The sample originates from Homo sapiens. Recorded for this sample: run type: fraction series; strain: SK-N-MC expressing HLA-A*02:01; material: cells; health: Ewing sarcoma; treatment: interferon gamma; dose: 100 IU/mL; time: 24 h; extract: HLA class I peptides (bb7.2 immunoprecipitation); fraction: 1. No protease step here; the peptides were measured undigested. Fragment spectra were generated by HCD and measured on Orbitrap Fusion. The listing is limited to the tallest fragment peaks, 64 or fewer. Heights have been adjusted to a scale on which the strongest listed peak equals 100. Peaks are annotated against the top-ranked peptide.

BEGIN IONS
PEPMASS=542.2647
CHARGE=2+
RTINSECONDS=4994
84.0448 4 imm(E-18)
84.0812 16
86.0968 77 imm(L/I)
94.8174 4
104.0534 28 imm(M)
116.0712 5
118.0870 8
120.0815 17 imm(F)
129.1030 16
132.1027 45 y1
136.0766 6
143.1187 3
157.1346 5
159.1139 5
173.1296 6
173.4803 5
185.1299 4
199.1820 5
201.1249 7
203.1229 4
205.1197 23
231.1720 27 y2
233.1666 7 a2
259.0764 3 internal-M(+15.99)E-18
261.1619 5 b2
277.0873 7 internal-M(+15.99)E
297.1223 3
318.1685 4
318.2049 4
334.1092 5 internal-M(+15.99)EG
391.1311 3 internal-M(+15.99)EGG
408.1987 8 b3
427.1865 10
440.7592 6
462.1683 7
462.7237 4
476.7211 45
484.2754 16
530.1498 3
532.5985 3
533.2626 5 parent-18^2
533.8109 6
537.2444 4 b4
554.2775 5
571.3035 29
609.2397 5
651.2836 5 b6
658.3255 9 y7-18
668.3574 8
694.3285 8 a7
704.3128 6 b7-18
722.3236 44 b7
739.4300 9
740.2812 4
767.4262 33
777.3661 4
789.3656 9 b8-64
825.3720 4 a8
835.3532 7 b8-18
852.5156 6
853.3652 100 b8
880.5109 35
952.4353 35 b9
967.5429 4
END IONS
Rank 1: FIM(+15.99)EGGAMVL (0.99)
Modifications: oxidation on M3
Intensity explained: 56%
Bond coverage: 7 of 9
From protein: DNA replication licensing factor MCM5 (MCM5, P33992)
Position in protein: 427-436
Protein's organism: Homo sapiens